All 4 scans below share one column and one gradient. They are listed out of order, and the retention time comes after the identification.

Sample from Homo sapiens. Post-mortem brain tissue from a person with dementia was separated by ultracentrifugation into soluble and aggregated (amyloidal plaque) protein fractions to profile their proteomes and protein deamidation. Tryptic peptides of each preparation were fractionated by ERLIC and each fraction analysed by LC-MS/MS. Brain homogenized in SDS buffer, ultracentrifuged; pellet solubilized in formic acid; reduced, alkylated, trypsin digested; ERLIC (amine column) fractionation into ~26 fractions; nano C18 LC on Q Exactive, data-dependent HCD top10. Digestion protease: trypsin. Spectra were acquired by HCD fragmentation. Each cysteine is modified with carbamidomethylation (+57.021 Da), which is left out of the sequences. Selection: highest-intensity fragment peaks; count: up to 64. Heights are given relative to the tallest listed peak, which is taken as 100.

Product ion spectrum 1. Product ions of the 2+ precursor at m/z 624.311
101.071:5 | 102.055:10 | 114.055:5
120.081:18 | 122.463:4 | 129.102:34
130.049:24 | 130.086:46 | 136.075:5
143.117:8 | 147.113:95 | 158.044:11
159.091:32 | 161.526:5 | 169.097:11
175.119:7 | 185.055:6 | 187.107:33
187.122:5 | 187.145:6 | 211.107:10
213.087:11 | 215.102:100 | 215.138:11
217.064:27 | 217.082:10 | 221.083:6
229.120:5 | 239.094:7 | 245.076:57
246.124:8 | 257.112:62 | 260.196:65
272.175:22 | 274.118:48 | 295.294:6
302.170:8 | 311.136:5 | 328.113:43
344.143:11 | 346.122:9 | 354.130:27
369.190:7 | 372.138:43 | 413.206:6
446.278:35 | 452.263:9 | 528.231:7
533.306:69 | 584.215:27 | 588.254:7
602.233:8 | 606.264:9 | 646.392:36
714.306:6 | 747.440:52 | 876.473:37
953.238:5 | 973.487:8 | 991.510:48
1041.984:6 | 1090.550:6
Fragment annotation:
y1 +K	147.113
y2 +I	260.196
y3 +W	446.278
y4 +S	533.306
y5 +I	646.392
y6 +T	747.440
y7 +E	876.473
y8 +D	991.510
b1 +[Acetyl]-D	158.044
b2 +V	257.112
b3 +D	372.138
b5 +ET	602.233
y1-H2O	129.102
y1-NH3	130.086
y8-H2O	973.487
b3-H2O	354.130
b5-H2O	584.215
a1	130.049
a2	229.120
a3	344.143
VD-CO internal	187.107
TI-CO internal	187.145
VD internal	215.102
TI internal	215.138
DE-CO internal	217.082
DE internal	245.076
SW-CO internal	246.124
SW internal	274.118
TIS internal	302.170
DET-H2O internal	328.113
DET internal	346.122
immonium E	102.055
immonium W	159.091
Rank 1: [Acetyl]-DVDETISWIK
Assignment confidence: 99%
RT: 42.0 min

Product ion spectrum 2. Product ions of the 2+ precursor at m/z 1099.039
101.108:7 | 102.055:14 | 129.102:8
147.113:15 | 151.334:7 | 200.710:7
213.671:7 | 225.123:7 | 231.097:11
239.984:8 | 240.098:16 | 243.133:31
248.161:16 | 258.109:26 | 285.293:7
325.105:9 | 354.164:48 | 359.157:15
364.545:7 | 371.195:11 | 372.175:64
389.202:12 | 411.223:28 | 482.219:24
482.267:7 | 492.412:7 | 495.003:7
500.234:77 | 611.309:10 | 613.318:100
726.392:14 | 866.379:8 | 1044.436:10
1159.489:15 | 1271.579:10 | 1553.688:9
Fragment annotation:
y1 +K	147.113
y2 +T	248.161
y3 +Y	411.223
y4 +A	482.267
y5 +E	611.309
y11	1271.579
b2 +[Acetyl]-VT	243.133
b3 +E	372.175
b4 +Q	500.234
b5 +L	613.318
b6 +I	726.392
y1-H2O	129.102
b2-H2O	225.123
b3-H2O	354.164
b4-H2O	482.219
TE internal	231.097
EQ-H2O internal	240.098
EQ internal	258.109
TEQ internal	359.157
EQL internal	371.195
immonium K	101.108
immonium E	102.055
Rank 1: [Acetyl]-VTEQLIEAINNGDFEAYTK
Assignment confidence: 99%
RT: 54.5 min

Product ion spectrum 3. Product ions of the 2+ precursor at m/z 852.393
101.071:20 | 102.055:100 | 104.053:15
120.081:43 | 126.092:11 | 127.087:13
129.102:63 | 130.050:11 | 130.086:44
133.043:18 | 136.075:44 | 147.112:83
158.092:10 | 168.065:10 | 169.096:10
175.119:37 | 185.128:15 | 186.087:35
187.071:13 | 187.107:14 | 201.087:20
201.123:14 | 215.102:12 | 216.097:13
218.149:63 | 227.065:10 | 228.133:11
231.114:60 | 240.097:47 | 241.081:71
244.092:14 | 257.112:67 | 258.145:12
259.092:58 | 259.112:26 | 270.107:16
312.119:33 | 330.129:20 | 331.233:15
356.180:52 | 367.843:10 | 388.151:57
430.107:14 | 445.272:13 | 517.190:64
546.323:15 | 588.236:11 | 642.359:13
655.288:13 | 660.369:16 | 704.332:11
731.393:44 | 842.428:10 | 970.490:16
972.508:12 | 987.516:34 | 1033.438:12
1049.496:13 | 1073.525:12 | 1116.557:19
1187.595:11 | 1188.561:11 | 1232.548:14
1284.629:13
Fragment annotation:
y1 +K	147.112
y2 +A	218.149
y3 +L	331.233
y4 +N	445.272
y5 +T	546.323
y6 +N	660.369
y7 +A	731.393
y9 +QQ	987.516
y10 +E	1116.557
y11 +A	1187.595
b2 +[Gln->pyro-Glu]-QF	259.112
b3 +E	388.151
b4 +E	517.190
b5 +A	588.236
y1-H2O	129.102
y1-NH3	130.086
y2-NH3	201.123
y6-H2O	642.359
y8-NH3	842.428
y9-NH3	970.490
a2	231.114
EEA-H2O internal	312.119
EEA internal	330.129
immonium Q	101.071
immonium E	102.055
immonium F	120.081
Rank 1: [Gln->pyro-Glu]-QFEEAEQQANTNLAK
Assignment confidence: 90%
RT: 28.7 min

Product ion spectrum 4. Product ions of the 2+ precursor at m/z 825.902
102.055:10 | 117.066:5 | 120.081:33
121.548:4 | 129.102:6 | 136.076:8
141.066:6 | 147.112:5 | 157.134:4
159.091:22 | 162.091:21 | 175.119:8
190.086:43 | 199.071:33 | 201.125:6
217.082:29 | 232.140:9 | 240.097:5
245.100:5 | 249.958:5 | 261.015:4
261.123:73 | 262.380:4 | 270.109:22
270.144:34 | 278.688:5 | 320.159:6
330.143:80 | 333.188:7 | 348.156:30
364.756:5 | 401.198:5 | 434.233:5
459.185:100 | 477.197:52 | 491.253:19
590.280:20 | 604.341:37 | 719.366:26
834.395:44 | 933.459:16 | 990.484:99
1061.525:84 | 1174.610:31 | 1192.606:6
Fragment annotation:
y1 +R	175.119
y2 +G	232.140
y3 +T	333.188
y4 +T	434.233
y5 +G	491.253
y6 +L	604.341
y7 +D	719.366
y8 +D	834.395
y9 +V	933.459
y10 +G	990.484
y11 +A	1061.525
y12 +I	1174.610
b1 +[Acetyl]-F	190.086
b2 +A	261.123
b3 +S	348.156
b4 +E	477.197
b5 +I	590.280
b3-H2O	330.143
b4-H2O	459.185
a1	162.091
a3	320.159
SE-H2O internal	199.071
SE internal	217.082
immonium E	102.055
immonium F	120.081
Rank 1: [Acetyl]-FASEIAGVDDLGTTGR
Assignment confidence: 99%
RT: 43.3 min